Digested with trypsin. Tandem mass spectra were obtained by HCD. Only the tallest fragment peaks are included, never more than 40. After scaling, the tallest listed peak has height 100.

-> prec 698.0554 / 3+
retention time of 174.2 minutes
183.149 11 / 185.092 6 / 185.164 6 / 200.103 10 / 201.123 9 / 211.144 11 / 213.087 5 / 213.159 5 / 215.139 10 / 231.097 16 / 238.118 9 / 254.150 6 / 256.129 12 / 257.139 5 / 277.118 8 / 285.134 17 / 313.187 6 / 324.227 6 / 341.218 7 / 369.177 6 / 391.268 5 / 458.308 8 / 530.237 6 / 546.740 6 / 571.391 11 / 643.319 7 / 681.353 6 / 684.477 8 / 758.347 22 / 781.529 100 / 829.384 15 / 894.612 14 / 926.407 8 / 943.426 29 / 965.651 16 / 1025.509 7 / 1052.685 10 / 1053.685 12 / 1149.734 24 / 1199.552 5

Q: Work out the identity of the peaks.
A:
y4	458.308
y5	571.391
y6	684.477
y7	781.529
y7++	391.268
y8	894.612
y9	965.651
y10	1052.685
y11	1149.734
b2	285.134
b5	530.237
b6	643.319
b7	758.347
b8	829.384
b9	943.426
b9-NH3	926.407
a2	257.139
LP-CO internal	183.149
PS internal	185.092
LV-CO internal	185.164
LP internal	211.144
LV internal	213.159
TL internal	215.139
PSA-H2O internal	238.118
PSA internal	256.129
LPL internal	324.227
y10 isotope	1053.685

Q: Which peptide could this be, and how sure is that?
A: HFSGTLDANPSALPLLLVAR
Match confidence: 0.99

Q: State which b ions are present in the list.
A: b2, b5, b6, b7, b8 and b9.

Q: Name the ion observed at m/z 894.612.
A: The peak at m/z 894.612 is the ion y8, which here means the last 8 residues (LPLLLVAR), charge 1+.